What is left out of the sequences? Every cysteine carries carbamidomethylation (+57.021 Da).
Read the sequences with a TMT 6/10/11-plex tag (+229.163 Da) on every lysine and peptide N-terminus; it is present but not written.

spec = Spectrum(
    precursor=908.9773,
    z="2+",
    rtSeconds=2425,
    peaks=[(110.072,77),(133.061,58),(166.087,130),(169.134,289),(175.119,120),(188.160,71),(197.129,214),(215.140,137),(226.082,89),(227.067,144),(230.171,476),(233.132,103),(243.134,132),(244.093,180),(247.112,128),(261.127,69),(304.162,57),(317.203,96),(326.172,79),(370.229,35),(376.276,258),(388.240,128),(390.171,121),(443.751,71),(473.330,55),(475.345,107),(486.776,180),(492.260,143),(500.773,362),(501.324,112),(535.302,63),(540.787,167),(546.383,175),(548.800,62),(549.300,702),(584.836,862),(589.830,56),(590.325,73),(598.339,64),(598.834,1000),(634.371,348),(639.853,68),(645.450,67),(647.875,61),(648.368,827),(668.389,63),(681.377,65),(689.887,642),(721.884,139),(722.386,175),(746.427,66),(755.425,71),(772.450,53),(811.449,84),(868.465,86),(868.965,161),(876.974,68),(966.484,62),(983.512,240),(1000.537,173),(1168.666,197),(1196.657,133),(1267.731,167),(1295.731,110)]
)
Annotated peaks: 133.061 y1 | 317.203 b1 | 388.240 b2 | 501.324 b3 | 772.450 b5 | 1000.537 b7 | 500.773 b7^2 | 549.300 b8^2 | 1196.657 b9 | 598.834 b9^2 | 1295.731 b10 | 648.368 b10^2 | 721.884 b11^2 | 244.093 y2-H2O | 370.229 b2-H2O | 755.425 b5-NH3 | 983.512 b7-NH3 | 492.260 b7-NH3^2 | 540.787 b8-NH3^2 | 589.830 b9-H2O^2 | 590.325 b9-NH3^2 | 639.853 b10-NH3^2 | 473.330 a3 | 1168.666 a9 | 1267.731 a10 | 876.974 precursor-CH4SO^2 | 169.134 int(PV-CO) | 197.129 int(PV) | 215.140 int(LE-CO) | 233.132 int(M(+15.99)L-CO) | 243.134 int(LE) | 247.112 int(VM(+15.99)) | 261.127 int(M(+15.99)L) | 390.171 int(M(+15.99)LE) | 230.171 cleaved tag | 722.386 b11^2 iso1
Peptide candidates:
1. SAIRDNNPVVM(+15.99)LEN (0.99)
Modifications: oxidation on M11 | Molecular formula: C73[13C]4H130N21[15N]O26S | Theoretical neutral mass: 1815.9352 Da | Intensity explained: 63% | Bonds covered: 10 of 13 | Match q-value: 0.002 | Source protein: Pyruvate dehydrogenase E1 component subunit beta, mitochondrial (Pdhb, Q9D051) | Residues: 189-202 | Organism: Mus musculus | Precursor neutral mass: 1815.940 Da | Cleavage: one end was not made by the enzyme

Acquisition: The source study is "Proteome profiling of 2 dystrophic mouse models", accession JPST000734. Source organism: Mus musculus. The sample: strain: C57BL/6 background; material: tibialis anterior muscle; health: mixed: healthy and Duchenne muscular dystrophy models; time: 16 weeks of age; multiplexed genotypes: wild type, mdx, mdx52 (3 mice each); fraction: IEF fraction 41. Peptides were produced with trypsin as the protease. Instrument used: Q Exactive. Fragmentation used: HCD.